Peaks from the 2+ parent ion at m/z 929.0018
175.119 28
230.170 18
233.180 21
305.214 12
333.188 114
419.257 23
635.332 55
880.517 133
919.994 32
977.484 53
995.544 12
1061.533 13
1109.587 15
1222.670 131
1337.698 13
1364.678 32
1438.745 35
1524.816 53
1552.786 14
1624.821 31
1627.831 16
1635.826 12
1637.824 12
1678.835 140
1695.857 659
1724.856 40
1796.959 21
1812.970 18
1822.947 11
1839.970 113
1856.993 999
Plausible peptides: {"[TMTpro]-NTDLNDK[TMTpro]DASR": 0.99}
Calculated monoisotopic mass: 1855.9885 Da
Share of listed intensity explained: 59%
Cleavages seen: 8 of 10
Protein: Transferrin receptor protein 1 (TFRC, A0A9F2WJE5)
Location: 671-681
Measured neutral mass: 1855.989 Da
What each peak is: 1856.993 (parent) | 880.517 (y5) | 1222.670 (y8) | 333.188 (y3) | 635.332 (b3) | 1524.816 (b8) | 977.484 (b6) | 1438.745 (y10) | 919.994 (parent-H2O++) | 175.119 (y1) | 419.257 (b1) | 1109.587 (y7) | 1337.698 (y9) | 305.214 (whole tag) | 995.544 (y6)

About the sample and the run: The sample comes from Python bivittatus. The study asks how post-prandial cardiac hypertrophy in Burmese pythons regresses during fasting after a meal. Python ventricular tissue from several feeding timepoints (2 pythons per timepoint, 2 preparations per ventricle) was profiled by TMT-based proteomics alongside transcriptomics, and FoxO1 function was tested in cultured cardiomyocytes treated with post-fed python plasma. The sample: material: heart ventricle tissue; mixed: pooled feeding timepoints (TMT multiplex). Digestion: trypsin. MS/MS acquired on Q Exactive HF-X. Fragment peaks have been charge-reduced to 1+ wherever their charge could be determined.